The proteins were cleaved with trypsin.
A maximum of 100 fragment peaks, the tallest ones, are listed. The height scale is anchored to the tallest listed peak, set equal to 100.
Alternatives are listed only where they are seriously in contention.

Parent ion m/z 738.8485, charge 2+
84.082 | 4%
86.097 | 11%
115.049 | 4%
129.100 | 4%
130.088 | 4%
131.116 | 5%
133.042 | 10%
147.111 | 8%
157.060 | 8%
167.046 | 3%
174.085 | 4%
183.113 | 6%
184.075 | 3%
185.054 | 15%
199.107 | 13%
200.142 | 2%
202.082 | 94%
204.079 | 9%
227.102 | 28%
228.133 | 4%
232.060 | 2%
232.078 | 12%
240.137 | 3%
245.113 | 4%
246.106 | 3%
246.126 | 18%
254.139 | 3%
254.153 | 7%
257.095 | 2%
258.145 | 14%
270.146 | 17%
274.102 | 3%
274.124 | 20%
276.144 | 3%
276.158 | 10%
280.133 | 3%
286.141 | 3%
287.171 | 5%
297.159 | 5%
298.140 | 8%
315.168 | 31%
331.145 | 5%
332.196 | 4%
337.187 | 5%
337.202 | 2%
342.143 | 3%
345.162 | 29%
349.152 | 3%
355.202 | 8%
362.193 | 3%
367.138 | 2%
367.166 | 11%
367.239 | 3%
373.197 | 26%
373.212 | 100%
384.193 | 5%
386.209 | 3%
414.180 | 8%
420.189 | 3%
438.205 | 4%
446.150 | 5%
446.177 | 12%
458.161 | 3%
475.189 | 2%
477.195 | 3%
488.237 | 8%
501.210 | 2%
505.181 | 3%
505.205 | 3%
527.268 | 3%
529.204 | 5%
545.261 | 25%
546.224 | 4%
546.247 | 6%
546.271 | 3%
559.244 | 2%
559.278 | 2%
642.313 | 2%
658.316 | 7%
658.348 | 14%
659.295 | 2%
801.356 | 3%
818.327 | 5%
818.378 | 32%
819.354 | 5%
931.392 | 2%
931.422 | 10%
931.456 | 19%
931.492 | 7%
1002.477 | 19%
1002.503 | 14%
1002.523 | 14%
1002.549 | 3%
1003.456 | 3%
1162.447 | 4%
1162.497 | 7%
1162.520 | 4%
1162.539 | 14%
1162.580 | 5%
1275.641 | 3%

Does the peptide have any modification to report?
Yes, carbamidomethylation on C4 and carbamidomethylation on C7.

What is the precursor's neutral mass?
Applying (m/z − 1.00728) × 2 yields 1475.682 Da.

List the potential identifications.
SNLC[+57.0215]ALC[+57.0215]IGDPEK - 0.99

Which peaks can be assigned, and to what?
imm(K-NH3) = 84.082, imm(L/I) = 86.097, y1-H2O = 129.100, y1-NH3 = 130.088, imm(C(cam)) = 133.042, y1 = 147.111, a2 = 174.085, b2-H2O = 184.075, b2-NH3 = 185.054, internal-PE-CO = 199.107, internal-NL-CO = 200.142, b2 = 202.082, internal-C[+57.0215]A-CO = 204.079, internal-PE = 227.102, internal-NL = 228.133, internal-C[+57.0215]A = 232.078, internal-LC[+57.0215]-CO = 246.126, y2-H2O = 258.145, internal-LC[+57.0215] = 274.124, y2 = 276.158, internal-IGD = 286.141, a3 = 287.171, b3-H2O = 297.159, b3-NH3 = 298.140, b3 = 315.168, internal-C[+57.0215]IG = 331.145, internal-LC[+57.0215]A = 345.162, y3-H2O = 355.202, y3 = 373.212, internal-C[+57.0215]IGD = 446.177, b4-NH3 = 458.161, b4 = 475.189, y4 = 488.237, b5-NH3 = 529.204, y5 = 545.261, b5 = 546.224, y5 isotope = 546.271, b6-NH3 = 642.313, y6 = 658.348, b7-H2O = 801.356, y7 = 818.378, b7 = 819.354, y8 = 931.456, y9 = 1002.503, y10 = 1162.520, y11 = 1275.641

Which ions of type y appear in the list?
y1, y2, y3, y4, y5, y6, y7, y8, y9, y10 and y11.

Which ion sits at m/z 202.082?
The signal at m/z 202.082 is annotated b2: the first 2 residues (SN), charge 1+.